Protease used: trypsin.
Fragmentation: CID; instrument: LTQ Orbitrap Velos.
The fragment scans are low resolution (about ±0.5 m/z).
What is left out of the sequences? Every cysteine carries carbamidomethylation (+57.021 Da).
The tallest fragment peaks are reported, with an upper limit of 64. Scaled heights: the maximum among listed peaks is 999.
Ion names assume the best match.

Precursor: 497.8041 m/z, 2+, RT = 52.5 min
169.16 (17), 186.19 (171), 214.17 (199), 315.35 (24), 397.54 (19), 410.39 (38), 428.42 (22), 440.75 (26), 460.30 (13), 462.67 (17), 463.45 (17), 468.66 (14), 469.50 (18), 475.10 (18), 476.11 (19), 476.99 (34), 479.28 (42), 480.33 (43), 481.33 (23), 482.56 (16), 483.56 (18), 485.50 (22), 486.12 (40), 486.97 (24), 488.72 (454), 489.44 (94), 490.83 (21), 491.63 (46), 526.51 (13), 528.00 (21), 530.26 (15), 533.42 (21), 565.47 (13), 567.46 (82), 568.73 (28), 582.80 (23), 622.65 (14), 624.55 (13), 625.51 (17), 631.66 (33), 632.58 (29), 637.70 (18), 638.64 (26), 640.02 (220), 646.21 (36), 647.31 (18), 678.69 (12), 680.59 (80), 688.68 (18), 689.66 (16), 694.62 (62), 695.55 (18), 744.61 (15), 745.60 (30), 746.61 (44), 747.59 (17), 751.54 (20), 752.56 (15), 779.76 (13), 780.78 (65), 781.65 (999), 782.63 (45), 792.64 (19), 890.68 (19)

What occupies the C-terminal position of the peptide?
Lysine (K)

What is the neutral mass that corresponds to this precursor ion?
Using (m/z − 1.00728) × 2, the mass is 993.594 Da.

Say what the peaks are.
ion	m/z
y5	567.46
y6 +L	680.59
y7 +T	781.65
b2 +NV	214.17
b3 +T	315.35
b4 +L	428.42
b4-H2O	410.39
a2	186.19
parent-H2O++	488.72
y7 isotope	782.63

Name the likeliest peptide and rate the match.
NVTLPAVFK(+6), probability 90%

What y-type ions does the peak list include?
y5, y6 and y7.

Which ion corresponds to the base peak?
The signal at m/z 781.65 is annotated y7: the last 7 residues (TLPAVFK), charge 1+.